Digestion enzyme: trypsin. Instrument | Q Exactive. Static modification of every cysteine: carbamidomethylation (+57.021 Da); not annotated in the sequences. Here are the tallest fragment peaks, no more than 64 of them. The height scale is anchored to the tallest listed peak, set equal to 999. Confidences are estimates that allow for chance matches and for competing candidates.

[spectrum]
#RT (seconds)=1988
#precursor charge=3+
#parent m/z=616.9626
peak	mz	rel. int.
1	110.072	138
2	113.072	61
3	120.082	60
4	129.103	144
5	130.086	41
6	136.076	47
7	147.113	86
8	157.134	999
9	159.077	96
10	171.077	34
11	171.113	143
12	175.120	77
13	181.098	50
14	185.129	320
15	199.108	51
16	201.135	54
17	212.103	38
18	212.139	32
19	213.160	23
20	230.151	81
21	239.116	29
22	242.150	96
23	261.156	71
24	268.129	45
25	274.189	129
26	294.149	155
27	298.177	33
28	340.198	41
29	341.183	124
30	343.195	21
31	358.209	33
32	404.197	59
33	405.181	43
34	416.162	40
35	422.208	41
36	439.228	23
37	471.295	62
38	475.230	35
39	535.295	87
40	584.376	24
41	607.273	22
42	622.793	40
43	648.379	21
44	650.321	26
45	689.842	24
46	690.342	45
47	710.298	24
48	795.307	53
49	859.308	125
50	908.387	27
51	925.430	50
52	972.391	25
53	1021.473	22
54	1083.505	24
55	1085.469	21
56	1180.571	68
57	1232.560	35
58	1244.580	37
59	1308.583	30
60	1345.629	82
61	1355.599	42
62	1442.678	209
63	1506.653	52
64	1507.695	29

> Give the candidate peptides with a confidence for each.
* AIGTPTSM(+15.99)ECHIIQM(+15.99)K, 0.99

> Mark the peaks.
110.072: H immonium
129.103: y1-H2O+
130.086: y1-NH3+
147.113: y1+
157.134: a2+
159.077: int GT
171.113: int IG
181.098: int TP-H2O
185.129: b2+
199.108: int TP
230.151: y2-CH4SO+
242.150: b3+
294.149: y2+
343.195: b4+
358.209: y3-CH4SO+
404.197: y3-H2O+
405.181: y3-NH3+
422.208: y3+
471.295: y4-CH4SO+
535.295: y4+
584.376: y5-CH4SO+
648.379: y5+
1244.580: y10-CH4SO+
1308.583: y10+
1345.629: y11-CH4SO+
1442.678: y12-CH4SO+

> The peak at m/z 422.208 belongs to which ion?
The ion y3+ accounts for m/z 422.208: the last 3 residues (QMK), charge 1+.